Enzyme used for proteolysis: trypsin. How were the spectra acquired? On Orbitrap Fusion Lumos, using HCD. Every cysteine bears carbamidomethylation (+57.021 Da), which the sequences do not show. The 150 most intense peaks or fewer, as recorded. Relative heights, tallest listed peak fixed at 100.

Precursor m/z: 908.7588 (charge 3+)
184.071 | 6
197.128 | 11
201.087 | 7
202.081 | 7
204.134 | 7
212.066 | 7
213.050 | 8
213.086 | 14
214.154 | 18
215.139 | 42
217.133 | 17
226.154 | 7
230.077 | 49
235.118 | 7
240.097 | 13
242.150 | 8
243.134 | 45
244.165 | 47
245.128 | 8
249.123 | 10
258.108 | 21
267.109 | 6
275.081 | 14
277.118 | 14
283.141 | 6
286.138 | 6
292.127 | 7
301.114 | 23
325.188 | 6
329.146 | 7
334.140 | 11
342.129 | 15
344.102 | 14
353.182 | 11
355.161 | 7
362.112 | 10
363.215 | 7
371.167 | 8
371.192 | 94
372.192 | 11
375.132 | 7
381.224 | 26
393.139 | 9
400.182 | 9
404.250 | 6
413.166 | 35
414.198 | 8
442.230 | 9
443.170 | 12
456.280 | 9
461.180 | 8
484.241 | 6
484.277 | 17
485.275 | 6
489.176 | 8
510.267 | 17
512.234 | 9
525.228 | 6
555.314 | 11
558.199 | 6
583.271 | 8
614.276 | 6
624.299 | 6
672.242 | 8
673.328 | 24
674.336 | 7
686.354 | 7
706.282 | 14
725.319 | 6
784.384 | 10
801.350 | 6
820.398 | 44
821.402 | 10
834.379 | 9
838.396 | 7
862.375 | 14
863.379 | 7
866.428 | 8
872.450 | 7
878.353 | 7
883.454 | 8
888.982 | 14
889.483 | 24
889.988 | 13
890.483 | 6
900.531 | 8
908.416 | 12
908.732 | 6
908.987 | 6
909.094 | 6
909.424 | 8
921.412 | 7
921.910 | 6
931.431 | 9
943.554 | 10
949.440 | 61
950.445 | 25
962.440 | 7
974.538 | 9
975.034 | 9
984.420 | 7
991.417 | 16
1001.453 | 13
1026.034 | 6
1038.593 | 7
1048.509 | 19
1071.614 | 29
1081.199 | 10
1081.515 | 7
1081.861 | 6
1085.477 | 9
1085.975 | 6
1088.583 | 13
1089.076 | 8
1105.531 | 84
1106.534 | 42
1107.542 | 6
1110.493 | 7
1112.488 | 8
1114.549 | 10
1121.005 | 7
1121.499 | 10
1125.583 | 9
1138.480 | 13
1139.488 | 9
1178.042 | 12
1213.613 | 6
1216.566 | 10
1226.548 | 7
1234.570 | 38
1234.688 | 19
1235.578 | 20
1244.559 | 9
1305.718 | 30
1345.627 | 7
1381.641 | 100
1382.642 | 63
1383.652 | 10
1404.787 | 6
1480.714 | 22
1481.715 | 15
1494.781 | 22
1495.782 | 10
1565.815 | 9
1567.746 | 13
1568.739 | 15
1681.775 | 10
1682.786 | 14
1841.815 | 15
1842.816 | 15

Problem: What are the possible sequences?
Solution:
- LEQIANDVCNSVFEGVEFYEHPK [confident]

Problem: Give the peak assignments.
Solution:
- int NS-H2O, 184.071
- int NS, 202.081
- int QI-CO, 214.154
- a2, 215.139
- y2-H2O, 226.154
- int ND, 230.077
- int HP, 235.118
- int EQ-H2O, 240.097
- int QI, 242.150
- b2, 243.134
- y2, 244.165
- int FE-CO, 249.123
- int EQ, 258.108
- int EH, 267.109
- int CN, 275.081
- int FE, 277.118
- int EGV, 286.138
- int AND, 301.114
- int NDV, 329.146
- int FEG, 334.140
- int CNS-H2O, 344.102
- b3-H2O, 353.182
- int CNS, 362.112
- y3-H2O, 363.215
- b3, 371.192
- b3 13C, 372.192
- int DVC, 375.132
- y3, 381.224
- int ANDV, 400.182
- int IAND, 414.198
- int EQIA, 442.230
- a4, 456.280
- int VCNS, 461.180
- b4, 484.277
- b4 13C, 485.275
- int NDVC, 489.176
- y4, 510.267
- b5, 555.314
- y5, 673.328
- y5 13C, 674.336
- b7, 784.384
- y6, 820.398
- y6 13C, 821.402
- b8-NH3, 866.428
- b8, 883.454
- y15++, 921.412
- y15++ 13C, 921.910
- y7-H2O, 931.431
- y7, 949.440
- y7 13C, 950.445
- y16-NH3++, 962.440
- y8, 1048.509
- y18++, 1085.477
- y18++ 13C, 1085.975
- y9, 1105.531
- y9 13C, 1106.534
- y9 13C2, 1107.542
- y19-NH3++, 1112.488
- y19++, 1121.005
- y19++ 13C, 1121.499
- y10-H2O, 1216.566
- b11-H2O, 1226.548
- y10, 1234.570
- y10 13C, 1235.578
- b11, 1244.559
- y11, 1381.641
- y11 13C, 1382.642
- y11 13C2, 1383.652
- y12, 1480.714
- y12 13C, 1481.715
- y13, 1567.746
- y13 13C, 1568.739
- y14, 1681.775
- y14 13C, 1682.786
- y15, 1841.815
- y15 13C, 1842.816

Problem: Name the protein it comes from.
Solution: Putative dynein light chain protein (CTHT_0045940, G0S9H8, Chaetomium thermophilum), residues 14 to 36.